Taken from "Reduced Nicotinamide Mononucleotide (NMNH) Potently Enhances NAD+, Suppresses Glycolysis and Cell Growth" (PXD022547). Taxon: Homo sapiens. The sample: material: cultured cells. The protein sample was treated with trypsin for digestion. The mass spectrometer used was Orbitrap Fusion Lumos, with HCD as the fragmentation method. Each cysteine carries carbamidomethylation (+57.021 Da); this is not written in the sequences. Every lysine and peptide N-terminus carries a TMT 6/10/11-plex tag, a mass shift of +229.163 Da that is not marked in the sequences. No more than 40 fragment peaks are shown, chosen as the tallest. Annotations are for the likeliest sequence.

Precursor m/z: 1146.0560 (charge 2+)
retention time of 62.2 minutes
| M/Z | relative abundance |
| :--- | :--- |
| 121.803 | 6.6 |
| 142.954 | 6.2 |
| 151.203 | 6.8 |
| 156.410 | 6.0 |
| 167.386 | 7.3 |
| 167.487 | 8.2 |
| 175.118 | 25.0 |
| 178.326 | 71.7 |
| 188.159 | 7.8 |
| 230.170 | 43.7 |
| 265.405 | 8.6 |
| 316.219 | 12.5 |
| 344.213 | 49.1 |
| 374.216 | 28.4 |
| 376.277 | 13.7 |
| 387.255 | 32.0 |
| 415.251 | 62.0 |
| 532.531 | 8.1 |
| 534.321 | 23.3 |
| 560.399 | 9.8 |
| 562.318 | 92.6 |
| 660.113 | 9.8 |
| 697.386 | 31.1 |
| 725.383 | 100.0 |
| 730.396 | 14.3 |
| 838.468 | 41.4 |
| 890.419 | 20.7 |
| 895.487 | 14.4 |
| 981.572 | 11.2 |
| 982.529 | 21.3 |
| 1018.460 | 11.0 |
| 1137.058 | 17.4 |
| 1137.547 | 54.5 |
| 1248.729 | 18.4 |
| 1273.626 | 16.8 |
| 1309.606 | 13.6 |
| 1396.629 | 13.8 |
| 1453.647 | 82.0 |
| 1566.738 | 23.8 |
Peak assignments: y1 (175.118), y3 (374.216), y6 (730.396), y7 (890.419), y8 (1018.460), y10 (1309.606), y11 (1396.629), y12 (1453.647), y13 (1566.738), b1 (344.213), b2 (415.251), b3 (562.318), b4 (725.383), b5 (838.468), b6 (895.487), b7 (982.529), b9 (1273.626), a1 (316.219), a2 (387.255), a3 (534.321), a4 (697.386), prec-H2O²⁺ (1137.058), prec-NH3²⁺ (1137.547), whole tag (230.170)
Call: NAFYIGSYQQCINEAQR [99%]
Modifications: only the fixed ones; Calculated monoisotopic mass: 2290.1004 Da; Precursor mass error: -1.3 ppm; Backbone bonds with an ion: 12 of 16; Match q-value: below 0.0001; Precursor neutral mass: 2290.097 Da